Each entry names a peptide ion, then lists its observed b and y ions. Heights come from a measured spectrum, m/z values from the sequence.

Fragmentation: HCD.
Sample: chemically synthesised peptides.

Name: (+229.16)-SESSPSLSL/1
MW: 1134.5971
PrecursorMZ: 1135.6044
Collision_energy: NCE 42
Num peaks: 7
132.102 1 y_1
219.134 11 y_2
317.202 53 b_1
446.245 100 b_2
533.277 67 b_3
620.309 44 b_4
804.394 14 b_6

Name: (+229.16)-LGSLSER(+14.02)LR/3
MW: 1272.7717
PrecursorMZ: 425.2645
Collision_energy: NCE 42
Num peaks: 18
175.119 81 y_1
229.664 23 y_3(2+)
288.203 26 y_2
294.185 3 y_4(2+)
337.701 4 y_5(2+)
343.254 26 b_1
394.243 5 y_6(2+)
400.276 65 b_2
437.759 4 y_7(2+)
458.320 5 y_3
466.270 25 y_8(2+)
487.308 100 b_3
550.337 4 b_8(2+)
600.392 16 b_4
674.394 3 y_5
687.424 10 b_5
816.466 5 b_6
931.532 7 y_8

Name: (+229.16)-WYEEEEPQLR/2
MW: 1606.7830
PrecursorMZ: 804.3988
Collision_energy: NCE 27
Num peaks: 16
175.119 28 y_1
288.203 3 y_2
416.250 40 b_1
513.314 92 y_4
579.313 15 b_2
642.357 30 y_5
708.355 25 b_3
771.400 19 y_6
837.398 22 b_4
900.442 20 y_7
966.441 37 b_5
1029.485 18 y_8
1095.483 100 b_6
1192.536 46 b_7
1320.595 13 b_8
1433.679 13 b_9

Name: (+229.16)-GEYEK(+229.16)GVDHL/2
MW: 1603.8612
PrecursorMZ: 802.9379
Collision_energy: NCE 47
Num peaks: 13
269.161 42 y_2
287.192 36 b_1
384.188 15 y_3
416.234 100 b_2
533.303 6 b_5(2+)
540.278 10 y_5
561.813 16 b_6(2+)
579.298 43 b_3
611.348 8 b_7(2+)
668.861 31 b_8(2+)
708.340 58 b_4
897.536 3 y_6
1122.620 3 b_6